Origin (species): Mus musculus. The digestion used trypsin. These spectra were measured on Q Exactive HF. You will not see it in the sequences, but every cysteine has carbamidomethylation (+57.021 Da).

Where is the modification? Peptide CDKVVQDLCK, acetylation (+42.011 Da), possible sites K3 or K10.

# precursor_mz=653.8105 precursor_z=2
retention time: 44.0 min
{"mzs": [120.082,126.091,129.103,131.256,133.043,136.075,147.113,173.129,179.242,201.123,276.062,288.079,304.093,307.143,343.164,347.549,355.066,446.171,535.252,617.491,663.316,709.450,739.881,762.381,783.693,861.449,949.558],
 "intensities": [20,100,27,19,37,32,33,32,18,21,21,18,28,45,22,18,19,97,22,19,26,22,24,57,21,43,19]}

The observation of y2 at 307.143, b3 at 446.171 and y6 at 762.381 is consistent with K3 and inconsistent with K10. K3 carries the modification: CDK(+42.01)VVQDLCK.

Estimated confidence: 99%
Peak annotations:
m/z 147.113: y1
m/z 307.143: y2
m/z 535.252: y4
m/z 663.316: y5
m/z 762.381: y6
m/z 861.449: y7
m/z 276.062: b2
m/z 446.171: b3
m/z 129.103: y1-H2O
m/z 133.043: a1
m/z 343.164: internal VQD
m/z 126.091: imm K(ac)-NH3